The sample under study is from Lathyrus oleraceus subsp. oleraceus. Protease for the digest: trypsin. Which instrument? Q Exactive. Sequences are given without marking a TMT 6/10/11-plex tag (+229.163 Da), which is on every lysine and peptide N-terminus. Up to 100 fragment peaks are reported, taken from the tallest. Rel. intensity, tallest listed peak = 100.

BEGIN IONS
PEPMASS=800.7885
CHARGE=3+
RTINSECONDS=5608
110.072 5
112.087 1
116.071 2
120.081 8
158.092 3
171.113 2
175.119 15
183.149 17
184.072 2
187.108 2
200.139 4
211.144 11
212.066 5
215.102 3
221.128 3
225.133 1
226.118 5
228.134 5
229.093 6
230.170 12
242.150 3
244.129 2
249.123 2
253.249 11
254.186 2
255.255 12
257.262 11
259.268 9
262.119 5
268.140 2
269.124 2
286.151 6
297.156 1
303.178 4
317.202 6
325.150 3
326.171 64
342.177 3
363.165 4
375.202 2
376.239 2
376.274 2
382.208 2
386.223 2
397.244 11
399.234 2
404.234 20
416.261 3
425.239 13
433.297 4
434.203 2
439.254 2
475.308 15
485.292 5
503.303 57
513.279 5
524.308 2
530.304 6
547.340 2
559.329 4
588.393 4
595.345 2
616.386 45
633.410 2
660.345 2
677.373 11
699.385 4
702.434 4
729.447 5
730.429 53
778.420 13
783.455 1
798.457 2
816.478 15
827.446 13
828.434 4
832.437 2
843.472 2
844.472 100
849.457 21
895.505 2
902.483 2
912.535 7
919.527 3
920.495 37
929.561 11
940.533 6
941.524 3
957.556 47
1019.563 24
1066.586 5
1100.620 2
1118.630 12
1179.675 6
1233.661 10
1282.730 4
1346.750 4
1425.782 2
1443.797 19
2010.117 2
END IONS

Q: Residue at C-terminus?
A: That is arginine (R).

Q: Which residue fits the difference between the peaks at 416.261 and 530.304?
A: For a gap of 114.043, the match is asparagine (N), with residue mass 114.043.

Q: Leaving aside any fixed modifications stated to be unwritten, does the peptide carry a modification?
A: No, none to report.

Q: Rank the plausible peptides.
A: SSVINNLPLDVVAATFNLQR (prob. 0.99)

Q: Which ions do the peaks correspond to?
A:
175.119	y1 +R
303.178	y2 +Q
416.261	y3 +L
530.304	y4 +N
677.373	y5 +F
778.420	y6 +T
849.457	y7 +A
920.495	y8 +A
1019.563	y9 +V
1118.630	y10 +V
1233.661	y11 +D
1346.750	y12 +L
1443.797	y13 +P
317.202	b1 +S
404.234	b2 +S
503.303	b3 +V
616.386	b4 +I
730.429	b5 +N
844.472	b6 +N
957.556	b7 +L
1282.730	b10 +PLD
158.092	y1-NH3
286.151	y2-NH3
399.234	y3-NH3
513.279	y4-NH3
660.345	y5-NH3
832.437	y7-NH3
902.483	y8-H2O
1100.620	y10-H2O
1425.782	y13-H2O
386.223	b2-H2O
485.292	b3-H2O
827.446	b6-NH3
940.533	b7-NH3
376.239	a2
475.308	a3
588.393	a4
702.434	a5
816.478	a6
929.561	a7
171.113	internal VA
183.149	internal LP-CO
187.108	internal SV
200.139	internal IN-CO
211.144	internal LP
215.102	internal DV
221.128	internal TF-CO
226.118	internal AAT-H2O
228.134	internal IN
229.093	internal NN
242.150	internal LQ
244.129	internal AAT
249.123	internal TF
262.119	internal FN
326.171	internal PLD
342.177	internal INN
363.165	internal TFN
375.202	internal FNL
425.239	internal PLDV
434.203	internal ATFN
439.254	internal LPLD
524.308	internal PLDVV
595.345	internal PLDVVA
112.087	imm R-NH3
120.081	imm F
230.170	tag ion